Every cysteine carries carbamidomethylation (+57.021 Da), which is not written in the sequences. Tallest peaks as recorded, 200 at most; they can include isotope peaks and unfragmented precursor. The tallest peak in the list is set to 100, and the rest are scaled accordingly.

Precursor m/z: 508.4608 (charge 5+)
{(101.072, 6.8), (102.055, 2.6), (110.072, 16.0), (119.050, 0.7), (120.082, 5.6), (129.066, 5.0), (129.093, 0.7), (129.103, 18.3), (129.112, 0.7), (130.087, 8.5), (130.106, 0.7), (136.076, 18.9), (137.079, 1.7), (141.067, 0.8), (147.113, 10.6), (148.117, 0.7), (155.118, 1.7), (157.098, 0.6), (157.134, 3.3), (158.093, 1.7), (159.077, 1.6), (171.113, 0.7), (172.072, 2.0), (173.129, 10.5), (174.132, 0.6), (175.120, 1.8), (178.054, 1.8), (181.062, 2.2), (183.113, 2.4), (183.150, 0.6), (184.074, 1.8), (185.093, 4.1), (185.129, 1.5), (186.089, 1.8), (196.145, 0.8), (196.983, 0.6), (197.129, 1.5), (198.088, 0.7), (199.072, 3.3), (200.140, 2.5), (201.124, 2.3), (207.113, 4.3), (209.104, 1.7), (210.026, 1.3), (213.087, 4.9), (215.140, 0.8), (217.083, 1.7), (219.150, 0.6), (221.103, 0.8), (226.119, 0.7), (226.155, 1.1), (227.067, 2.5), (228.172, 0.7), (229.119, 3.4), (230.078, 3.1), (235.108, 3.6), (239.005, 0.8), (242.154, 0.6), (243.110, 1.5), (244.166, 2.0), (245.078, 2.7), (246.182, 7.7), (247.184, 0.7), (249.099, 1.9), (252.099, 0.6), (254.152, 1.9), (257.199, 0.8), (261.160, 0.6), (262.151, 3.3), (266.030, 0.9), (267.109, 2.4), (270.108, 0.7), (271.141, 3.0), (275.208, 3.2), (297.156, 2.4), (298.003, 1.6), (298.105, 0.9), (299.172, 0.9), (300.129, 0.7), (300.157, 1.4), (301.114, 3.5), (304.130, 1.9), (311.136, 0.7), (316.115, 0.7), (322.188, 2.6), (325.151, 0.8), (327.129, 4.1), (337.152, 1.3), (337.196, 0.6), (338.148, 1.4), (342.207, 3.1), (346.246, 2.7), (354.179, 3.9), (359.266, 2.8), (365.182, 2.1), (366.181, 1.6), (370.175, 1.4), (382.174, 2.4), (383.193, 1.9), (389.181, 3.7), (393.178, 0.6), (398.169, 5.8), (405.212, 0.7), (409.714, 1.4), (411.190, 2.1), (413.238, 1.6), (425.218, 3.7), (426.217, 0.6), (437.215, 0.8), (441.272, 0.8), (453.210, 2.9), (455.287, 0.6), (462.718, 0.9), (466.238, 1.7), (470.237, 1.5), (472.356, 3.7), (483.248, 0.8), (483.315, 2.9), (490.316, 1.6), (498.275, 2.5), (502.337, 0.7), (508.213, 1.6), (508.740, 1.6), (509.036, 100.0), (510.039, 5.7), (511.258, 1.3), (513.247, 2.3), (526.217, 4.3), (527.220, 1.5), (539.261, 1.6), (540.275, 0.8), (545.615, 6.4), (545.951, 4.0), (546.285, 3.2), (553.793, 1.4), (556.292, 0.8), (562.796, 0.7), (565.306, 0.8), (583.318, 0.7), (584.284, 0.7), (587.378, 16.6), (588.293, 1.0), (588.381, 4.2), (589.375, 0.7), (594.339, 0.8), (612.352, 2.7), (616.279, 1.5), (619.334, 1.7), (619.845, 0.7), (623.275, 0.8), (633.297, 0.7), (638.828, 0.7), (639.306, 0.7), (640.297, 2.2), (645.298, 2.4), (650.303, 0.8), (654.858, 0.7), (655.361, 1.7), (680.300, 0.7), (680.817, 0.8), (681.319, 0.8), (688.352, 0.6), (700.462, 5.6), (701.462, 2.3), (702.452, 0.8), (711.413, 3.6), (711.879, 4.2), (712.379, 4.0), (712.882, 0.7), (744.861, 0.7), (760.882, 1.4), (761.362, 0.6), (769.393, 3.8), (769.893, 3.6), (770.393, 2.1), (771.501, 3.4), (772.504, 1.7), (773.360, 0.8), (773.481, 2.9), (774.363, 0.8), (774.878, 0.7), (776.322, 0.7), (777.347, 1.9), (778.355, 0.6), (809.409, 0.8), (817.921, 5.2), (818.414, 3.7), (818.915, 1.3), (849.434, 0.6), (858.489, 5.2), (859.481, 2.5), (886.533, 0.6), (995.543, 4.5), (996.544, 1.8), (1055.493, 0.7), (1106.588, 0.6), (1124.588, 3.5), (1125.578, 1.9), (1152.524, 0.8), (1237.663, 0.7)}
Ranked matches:
1. GANGVAYASLPDNAIEHFVEHAKK 0.99
Mods: none; Elemental formula: C113H172N32O35; Calculated monoisotopic mass: 2537.2663 Da; Mass error: +0.5 ppm; Intensity explained: 37%; Bond coverage: 19 of 23; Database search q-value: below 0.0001; Protein: Pyruvate carboxylase (suc, Q7SHV6); Residues: 657-680; Order taken from the database: G1-A2, V5-A6, A8-L10
Marked peaks: 101.072 a2, 102.055 imm(E), 110.072 imm(H), 120.082 imm(F), 129.066 b2, 129.103 y1-H2O, 130.087 y1-NH3, 130.106 y1-H2O iso1, 136.076 imm(Y), 137.079 imm(Y) iso1, 147.113 y1, 148.117 y1 iso1, 242.154 y4(2+), 243.110 b3, 257.199 y2-H2O, 271.141 NGV internal, 275.208 y2, 299.172 NAI internal, 300.129 b4, 301.114 DNA internal, 327.129 PDN internal, 337.196 HAK internal, 338.148 EHA internal, 346.246 y3, 382.174 b5-NH3, 393.178 AYAS internal, 398.169 PDNA internal, 405.212 VAYA internal, 437.215 VEHA internal, 453.210 b6-NH3, 466.238 EHAK internal, 470.237 b6, 498.275 y8(2+), 513.247 EHFV internal, 545.615 y14(3+), 545.951 y14(3+) iso1, 546.285 y14(3+) iso2, 553.793 y9-H2O(2+), 562.796 y9(2+), 594.339 y5-H2O, 612.352 y5, 616.279 b7-NH3, 619.334 y10(2+), 633.297 b7, 640.297 PDNAIE internal, 654.858 y11(2+), 711.413 y6, 711.879 y12(2+), 712.379 y12(2+) iso1, 712.882 y12(2+) iso2, 760.882 y13-NH3(2+), 769.393 y13(2+), 769.893 y13(2+) iso1, 770.393 y13(2+) iso2, 773.360 b9-H2O, 774.363 b9-H2O iso1, 809.409 y14-NH3(2+), 817.921 y14(2+), 858.489 y7, 995.543 y8, 996.544 y8 iso1, 1124.588 y9, 1237.663 y10

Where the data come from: Species sampled: Neurospora crassa. The sample: strain: FGSC 2489; genotype: wild type; medium: Vogel's salts, pre-grown on 2% sucrose; treatment: D-xylose; dose: 2 mM; time: 2 minute. Digest: trypsin. Mass spectrometer used: Q Exactive.